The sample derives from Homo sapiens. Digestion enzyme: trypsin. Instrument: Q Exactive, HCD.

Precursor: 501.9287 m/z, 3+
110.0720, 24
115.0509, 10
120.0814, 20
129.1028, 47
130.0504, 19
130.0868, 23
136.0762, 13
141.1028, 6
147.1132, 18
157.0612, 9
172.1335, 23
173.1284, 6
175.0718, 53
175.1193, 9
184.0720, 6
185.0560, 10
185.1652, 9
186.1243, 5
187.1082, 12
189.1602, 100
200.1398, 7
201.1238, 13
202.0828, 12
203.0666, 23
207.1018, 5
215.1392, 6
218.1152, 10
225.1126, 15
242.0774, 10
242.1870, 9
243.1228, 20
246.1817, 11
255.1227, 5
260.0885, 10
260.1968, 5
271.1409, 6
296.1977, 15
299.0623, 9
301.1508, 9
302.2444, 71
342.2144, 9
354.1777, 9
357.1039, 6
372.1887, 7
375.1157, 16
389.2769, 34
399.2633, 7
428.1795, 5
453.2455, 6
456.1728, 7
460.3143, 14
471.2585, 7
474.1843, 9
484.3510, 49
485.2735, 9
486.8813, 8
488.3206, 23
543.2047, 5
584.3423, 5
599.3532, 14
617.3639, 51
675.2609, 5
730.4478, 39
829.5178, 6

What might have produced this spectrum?
1) DSGDVSNVIEK(gg)VK, 0.99

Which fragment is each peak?
a2+ (175.0718) | y4+ (617.3639) | y1-H2O+ (129.1028) | y5+ (730.4478) | y3+ (488.3206) | b2+ (203.0666) | y1-NH3+ (130.0868) | y1+ (147.1132) | b4+ (375.1157) | y4-H2O+ (599.3532) | y2+ (246.1817) | b2-H2O+ (185.0560) | b3-H2O+ (242.0774) | b3+ (260.0885) | int. VSN (301.1508) | b5+ (474.1843) | int. IEK(gg) (485.2735) | int. EK(gg)V (471.2585) | b5-H2O+ (456.1728) | y6+ (829.5178) | b4-H2O+ (357.1039) | int. EK(gg)V-H2O (453.2455) | int. VIEK(gg) (584.3423) | b7+ (675.2609) | b6-H2O+ (543.2047)

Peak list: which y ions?
y1, y2, y3, y4, y5 and y6.

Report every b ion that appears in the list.
b2, b3, b4, b5 and b7.